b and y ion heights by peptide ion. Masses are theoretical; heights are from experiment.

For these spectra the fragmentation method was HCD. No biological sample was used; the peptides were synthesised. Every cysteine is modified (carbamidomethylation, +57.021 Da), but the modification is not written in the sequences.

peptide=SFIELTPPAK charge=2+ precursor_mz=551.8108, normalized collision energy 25
147.113 <4> "y1"; 218.150 <1> "y2"; 235.108 <76> "b2"; 313.697 <1> "y6++"; 315.203 <4> "y3"; 348.192 <23> "b3"; 412.255 <78> "y4"; 434.761 <49> "y8++"; 477.234 <19> "b4"; 508.295 <3> "y9++";
513.303 <40> "y5"; 590.318 <8> "b5"; 626.387 <53> "y6"; 691.366 <11> "b6"; 755.430 <100> "y7"; 868.514 <82> "y8"; 956.509 <2> "b9"

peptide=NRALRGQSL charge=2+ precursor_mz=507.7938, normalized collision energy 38
132.102 <40> "y1"; 219.134 <55> "y2"; 271.151 <27> "b2"; 306.190 <34> "b5++"; 334.701 <27> "b6++"; 342.188 <14> "b3"; 398.730 <21> "b7++"; 404.214 <3> "y4"; 442.246 <40> "b8++"; 450.772 <12> "y8++";
455.272 <45> "b4"; 560.315 <24> "y5"; 611.374 <3> "b5"; 668.395 <29> "b6"; 673.399 <32> "y6"; 744.436 <100> "y7"

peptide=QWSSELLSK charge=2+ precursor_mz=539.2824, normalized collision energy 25
147.113 <9> "y1"; 234.145 <39> "y2"; 315.145 <11> "b2"; 338.697 <1> "y6++"; 347.229 <20> "y3"; 382.213 <10> "y7++"; 402.177 <1> "b3"; 460.313 <20> "y4"; 475.253 <3> "y8++"; 589.356 <18> "y5";
618.252 <1> "b5"; 676.388 <37> "y6"; 731.336 <1> "b6"; 763.420 <100> "y7"; 931.452 <2> "b8"; 949.499 <7> "y8"

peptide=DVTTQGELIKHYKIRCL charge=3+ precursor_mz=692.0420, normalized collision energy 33
132.102 <10> "y1"; 215.103 <100> "b2"; 292.133 <5> "y2"; 316.150 <31> "b3"; 426.742 <5> "y6++"; 448.234 <23> "y3"; 495.271 <33> "y7++"; 559.319 <21> "y8++"; 561.318 <24> "y4"; 615.861 <17> "y9++";
672.403 <26> "y10++"; 689.413 <37> "y5"; 736.924 <11> "y11++"; 765.435 <98> "y12++"; 829.464 <42> "y13++"; 852.476 <49> "y6"; 879.988 <64> "y14++"; 930.512 <87> "y15++"; 989.535 <57> "y7"; 1117.630 <31> "y8";
1230.714 <9> "y9"; 1343.798 <4> "y10"

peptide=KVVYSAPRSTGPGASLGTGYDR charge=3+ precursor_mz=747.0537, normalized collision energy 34
175.119 <33> "y1"; 228.171 <9> "b2"; 290.146 <1> "y2"; 327.239 <8> "b3"; 453.209 <1> "y3"; 490.302 <2> "b4"; 510.231 <4> "y4"; 547.267 <1> "y11++"; 577.334 <1> "b5"; 611.278 <2> "y5";
648.372 <1> "b6"; 650.854 <1> "b13++"; 668.300 <13> "y6"; 729.889 <1> "b15++"; 747.868 <2> "y15++"; 781.384 <5> "y7"; 796.395 <16> "y16++"; 831.913 <14> "y17++"; 868.416 <6> "y8"; 875.429 <43> "y18++";
939.453 <3> "y9"; 956.961 <69> "y19++"; 996.474 <3> "y10"; 1006.495 <100> "y20++"; 1056.029 <32> "y21++"; 1093.527 <3> "y11"; 1146.627 <1> "b11"; 1150.549 <4> "y12"; 1251.596 <2> "y13"; 1338.628 <2> "y14"

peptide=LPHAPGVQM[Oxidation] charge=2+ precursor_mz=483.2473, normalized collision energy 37
166.053 <100> "y1"; 211.144 <4> "b2"; 287.161 <1> "b6++"; 294.112 <10> "y2"; 336.695 <1> "b7++"; 348.203 <29> "b3"; 393.180 <1> "y3"; 400.724 <1> "b8++"; 419.240 <51> "b4"; 516.293 <2> "b5";
547.254 <9> "y5"; 573.314 <16> "b6"; 618.292 <1> "y6"; 672.383 <22> "b7"; 800.441 <4> "b8"

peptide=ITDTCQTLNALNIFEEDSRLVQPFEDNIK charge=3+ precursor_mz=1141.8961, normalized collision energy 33
147.113 <29> "y1"; 215.139 <45> "b2"; 260.197 <17> "y2"; 330.166 <24> "b3"; 374.240 <57> "y3"; 431.214 <31> "b4"; 489.267 <33> "y4"; 591.244 <15> "b5"; 618.309 <22> "y5"; 719.303 <15> "b6";
723.391 <27> "y12++"; 780.904 <8> "y13++"; 820.351 <19> "b7"; 845.426 <30> "y14++"; 862.430 <100> "y7"; 933.435 <8> "b8"; 983.481 <34> "y16++"; 990.489 <13> "y8"; 1040.023 <19> "y17++"; 1089.557 <22> "y9";
1097.045 <22> "y18++"; 1153.587 <19> "y19++"; 1189.105 <27> "y20++"; 1246.127 <42> "y21++"; 1302.669 <20> "y22++"; 1353.193 <19> "y23++"; 1445.775 <25> "y12"

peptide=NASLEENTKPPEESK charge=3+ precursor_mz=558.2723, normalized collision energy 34
147.113 <18> "y1"; 186.087 <30> "b2"; 234.145 <22> "y2"; 273.119 <5> "b3"; 343.671 <7> "y6++"; 363.187 <5> "y3"; 407.719 <2> "y7++"; 492.230 <3> "y4"; 515.264 <7> "y9++"; 579.786 <12> "y10++";
589.283 <11> "y5"; 644.307 <28> "y11++"; 686.336 <100> "y6"; 700.849 <15> "y12++"; 744.365 <34> "y13++"; 779.883 <5> "y14++"; 814.430 <9> "y7"; 915.478 <6> "y8"; 1029.521 <6> "y9"; 1158.564 <4> "y10"

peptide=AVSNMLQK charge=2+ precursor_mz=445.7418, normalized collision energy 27
147.113 <5> "y1"; 171.113 <24> "b2"; 258.145 <6> "b3"; 275.171 <7> "y2"; 360.689 <1> "y6++"; 388.255 <5> "y3"; 410.223 <2> "y7++"; 519.296 <5> "y4"; 616.312 <1> "b6"; 633.339 <7> "y5";
720.371 <100> "y6"; 819.439 <3> "y7"

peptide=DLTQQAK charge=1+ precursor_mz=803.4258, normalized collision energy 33
147.113 <4> "y1"; 229.118 <25> "b2"; 575.315 <7> "y5"; 688.399 <100> "y6"